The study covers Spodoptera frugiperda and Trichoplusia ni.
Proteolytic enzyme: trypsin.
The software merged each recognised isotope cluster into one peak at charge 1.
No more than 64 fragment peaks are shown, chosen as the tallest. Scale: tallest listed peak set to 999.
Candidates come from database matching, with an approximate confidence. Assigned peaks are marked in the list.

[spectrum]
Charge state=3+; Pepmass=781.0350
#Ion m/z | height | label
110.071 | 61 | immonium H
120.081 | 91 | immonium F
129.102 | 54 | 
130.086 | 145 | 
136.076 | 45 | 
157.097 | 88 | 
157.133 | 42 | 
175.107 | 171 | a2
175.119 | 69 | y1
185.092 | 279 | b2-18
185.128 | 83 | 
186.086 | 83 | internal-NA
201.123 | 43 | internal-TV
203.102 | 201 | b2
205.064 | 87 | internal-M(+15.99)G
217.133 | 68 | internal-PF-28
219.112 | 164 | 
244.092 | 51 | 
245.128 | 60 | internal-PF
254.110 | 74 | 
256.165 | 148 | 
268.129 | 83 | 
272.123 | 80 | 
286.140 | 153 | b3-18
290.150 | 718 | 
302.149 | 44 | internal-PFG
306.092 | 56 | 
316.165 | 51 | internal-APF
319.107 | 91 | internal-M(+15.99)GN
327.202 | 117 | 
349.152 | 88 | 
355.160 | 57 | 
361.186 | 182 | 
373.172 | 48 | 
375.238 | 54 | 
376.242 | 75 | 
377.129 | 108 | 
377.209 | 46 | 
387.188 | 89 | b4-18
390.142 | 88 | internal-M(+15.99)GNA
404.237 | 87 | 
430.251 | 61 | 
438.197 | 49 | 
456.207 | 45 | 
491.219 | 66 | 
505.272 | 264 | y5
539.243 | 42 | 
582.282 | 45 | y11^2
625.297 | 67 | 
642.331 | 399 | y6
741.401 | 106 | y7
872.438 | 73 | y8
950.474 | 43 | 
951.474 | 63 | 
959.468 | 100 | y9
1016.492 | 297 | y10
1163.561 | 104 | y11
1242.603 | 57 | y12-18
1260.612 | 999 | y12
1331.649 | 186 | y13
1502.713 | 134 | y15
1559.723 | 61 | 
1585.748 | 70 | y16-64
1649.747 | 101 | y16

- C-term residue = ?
  The residue is arginine (R).

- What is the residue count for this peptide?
  23 residues in total.

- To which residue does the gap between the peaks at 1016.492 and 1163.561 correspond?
  The gap is 147.069, which matches phenylalanine (F), residue mass 147.068.

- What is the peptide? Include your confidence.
  TTTTSTVM(+15.99)GNAPFGSMVHGATTR
Certainty: 99%
Could also be: none

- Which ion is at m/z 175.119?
  Identity of m/z 175.119: y1 - the last residue (R), charge 1+.

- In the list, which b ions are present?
  b2.

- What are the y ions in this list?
  y1, y5, y6, y7, y8, y9, y10, y11, y12, y13, y15 and y16.